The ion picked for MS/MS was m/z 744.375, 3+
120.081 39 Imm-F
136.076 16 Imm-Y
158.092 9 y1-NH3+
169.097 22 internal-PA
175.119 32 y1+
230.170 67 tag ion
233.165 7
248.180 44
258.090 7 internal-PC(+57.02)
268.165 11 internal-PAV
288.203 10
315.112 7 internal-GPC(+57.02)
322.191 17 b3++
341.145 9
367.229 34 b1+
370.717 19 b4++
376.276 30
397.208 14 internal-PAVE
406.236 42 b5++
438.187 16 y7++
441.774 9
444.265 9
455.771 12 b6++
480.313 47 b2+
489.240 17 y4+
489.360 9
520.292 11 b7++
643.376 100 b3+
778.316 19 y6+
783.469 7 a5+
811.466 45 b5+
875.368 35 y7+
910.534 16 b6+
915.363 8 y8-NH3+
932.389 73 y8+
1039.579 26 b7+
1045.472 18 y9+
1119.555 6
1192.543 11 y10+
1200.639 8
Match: (+229.16)-HIYPAVEFLGPC(+57.02)EQGER
Assignment confidence: confident, 99%
Elemental formula: C97[13C]4H152N25[15N]O29S | Theoretical neutral mass: 2230.1044 Da | Matched intensity: 85% | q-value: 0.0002 | From protein: Nuclear factor of activated T-cells, cytoplasmic 2 (NFATC2, Q13469) | Position in protein: 344-360 | Protein's organism: Homo sapiens | Neutral mass: 2230.103 Da | Stretches of unproven order: C12-E13, Q14-E16

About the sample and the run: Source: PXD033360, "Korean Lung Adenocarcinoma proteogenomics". The sample was sourced from Homo sapiens. Experimental condition: material: lung tissue; clinical group: never-smoker lung adenocarcinoma without EGFR or ALK alteration; extract: tryptic peptides, high-pH reversed-phase fraction, global proteome; fraction: 17. Cleavage enzyme: trypsin. The instrument in this experiment was Q Exactive; ions were fragmented by HCD.